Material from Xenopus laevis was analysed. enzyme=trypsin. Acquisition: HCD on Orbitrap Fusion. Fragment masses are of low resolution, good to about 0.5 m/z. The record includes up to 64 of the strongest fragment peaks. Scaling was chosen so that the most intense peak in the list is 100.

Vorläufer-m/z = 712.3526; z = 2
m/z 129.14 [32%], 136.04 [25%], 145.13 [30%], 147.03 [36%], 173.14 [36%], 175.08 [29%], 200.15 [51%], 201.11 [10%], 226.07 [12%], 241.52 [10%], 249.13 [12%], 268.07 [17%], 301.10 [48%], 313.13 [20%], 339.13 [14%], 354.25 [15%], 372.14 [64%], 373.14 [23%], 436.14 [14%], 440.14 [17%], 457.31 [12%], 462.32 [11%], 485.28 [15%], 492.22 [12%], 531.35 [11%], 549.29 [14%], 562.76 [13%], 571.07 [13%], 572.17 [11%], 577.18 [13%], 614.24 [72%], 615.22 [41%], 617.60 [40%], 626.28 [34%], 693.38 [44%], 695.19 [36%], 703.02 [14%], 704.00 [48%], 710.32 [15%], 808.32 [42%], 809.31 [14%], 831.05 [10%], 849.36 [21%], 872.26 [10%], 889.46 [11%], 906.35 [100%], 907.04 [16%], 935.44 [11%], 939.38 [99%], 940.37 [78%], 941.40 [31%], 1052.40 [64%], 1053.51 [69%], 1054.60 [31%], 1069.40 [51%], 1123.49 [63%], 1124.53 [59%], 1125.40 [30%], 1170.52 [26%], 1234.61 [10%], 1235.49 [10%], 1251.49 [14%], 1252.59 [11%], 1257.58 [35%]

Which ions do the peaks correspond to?
175.08 y1 +R, 693.38 y5, 808.32 y6 +D, 939.38 y7 +M, 1052.40 y8 +I, 1123.49 y9 +A, 562.76 y9(2+), 1251.49 y10 +Q, 626.28 y10(2+), 173.14 b2 +TA, 301.10 b3 +Q, 372.14 b4 +A, 485.28 b5 +I, 1234.61 y10-NH3, 354.25 b4-H2O, 145.13 a2, 457.31 a5, 373.14 b4 M+1, 809.31 y6 M+1, 1252.59 y10 M+1

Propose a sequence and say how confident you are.
#1 TAQAIMDFNKER (99%)

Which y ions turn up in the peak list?
y1, y5, y6, y7, y8, y9 and y10.

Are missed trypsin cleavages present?
No cut occurred after K10, so the count is 1.